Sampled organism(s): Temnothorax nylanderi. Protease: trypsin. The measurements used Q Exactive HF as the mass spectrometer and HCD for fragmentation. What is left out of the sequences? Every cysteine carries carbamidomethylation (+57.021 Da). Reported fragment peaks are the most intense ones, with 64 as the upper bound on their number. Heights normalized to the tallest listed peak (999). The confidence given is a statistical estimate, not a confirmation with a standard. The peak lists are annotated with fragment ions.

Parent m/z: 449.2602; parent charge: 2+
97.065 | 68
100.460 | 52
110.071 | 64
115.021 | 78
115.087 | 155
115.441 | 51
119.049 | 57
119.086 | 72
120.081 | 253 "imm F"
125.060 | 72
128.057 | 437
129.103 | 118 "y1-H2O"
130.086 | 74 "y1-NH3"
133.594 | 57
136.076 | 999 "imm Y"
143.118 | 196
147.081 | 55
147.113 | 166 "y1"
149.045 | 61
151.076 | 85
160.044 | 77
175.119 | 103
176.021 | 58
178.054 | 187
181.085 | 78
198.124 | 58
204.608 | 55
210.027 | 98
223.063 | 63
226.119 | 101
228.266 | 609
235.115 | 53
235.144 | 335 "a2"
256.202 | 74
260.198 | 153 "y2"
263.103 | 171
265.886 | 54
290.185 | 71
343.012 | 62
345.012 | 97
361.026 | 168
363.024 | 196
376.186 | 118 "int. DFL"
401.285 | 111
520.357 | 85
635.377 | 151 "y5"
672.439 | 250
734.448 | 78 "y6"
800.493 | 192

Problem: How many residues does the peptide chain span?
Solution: Number of residues: 7.

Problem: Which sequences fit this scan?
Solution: YVDFLLK [99%]

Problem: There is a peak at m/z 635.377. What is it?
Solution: Ion y5 is the peak at m/z 635.377: the last 5 residues (DFLLK), charge 1+.